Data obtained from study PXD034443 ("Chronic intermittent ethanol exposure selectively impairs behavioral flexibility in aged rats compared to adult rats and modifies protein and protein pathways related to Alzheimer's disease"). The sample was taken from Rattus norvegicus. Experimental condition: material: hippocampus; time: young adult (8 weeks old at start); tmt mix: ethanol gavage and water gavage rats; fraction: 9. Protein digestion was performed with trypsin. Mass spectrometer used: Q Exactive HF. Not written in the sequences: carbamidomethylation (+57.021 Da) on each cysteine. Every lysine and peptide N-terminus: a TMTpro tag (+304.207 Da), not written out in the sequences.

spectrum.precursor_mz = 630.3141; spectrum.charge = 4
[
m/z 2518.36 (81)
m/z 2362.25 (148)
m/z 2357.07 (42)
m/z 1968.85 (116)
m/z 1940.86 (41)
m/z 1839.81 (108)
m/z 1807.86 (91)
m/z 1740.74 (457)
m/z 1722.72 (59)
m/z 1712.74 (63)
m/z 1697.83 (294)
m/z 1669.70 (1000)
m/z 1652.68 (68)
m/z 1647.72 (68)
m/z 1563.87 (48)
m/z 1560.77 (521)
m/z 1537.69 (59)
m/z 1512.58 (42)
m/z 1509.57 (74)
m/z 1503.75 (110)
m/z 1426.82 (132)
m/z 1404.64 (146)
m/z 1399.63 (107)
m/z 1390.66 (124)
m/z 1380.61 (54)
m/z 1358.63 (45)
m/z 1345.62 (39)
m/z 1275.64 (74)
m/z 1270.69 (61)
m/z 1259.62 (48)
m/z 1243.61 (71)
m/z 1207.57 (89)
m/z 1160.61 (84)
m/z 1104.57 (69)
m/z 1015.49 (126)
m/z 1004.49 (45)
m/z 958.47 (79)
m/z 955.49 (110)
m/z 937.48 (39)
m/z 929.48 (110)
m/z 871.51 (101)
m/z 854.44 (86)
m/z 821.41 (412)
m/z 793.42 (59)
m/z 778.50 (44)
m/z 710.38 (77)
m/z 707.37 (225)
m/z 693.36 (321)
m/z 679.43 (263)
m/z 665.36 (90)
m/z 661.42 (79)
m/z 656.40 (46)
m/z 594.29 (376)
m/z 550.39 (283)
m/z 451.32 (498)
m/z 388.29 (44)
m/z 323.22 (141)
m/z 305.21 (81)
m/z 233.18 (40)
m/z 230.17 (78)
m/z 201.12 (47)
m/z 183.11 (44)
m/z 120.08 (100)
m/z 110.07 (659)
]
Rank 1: no confident match
Measured neutral mass: 2517.227 Da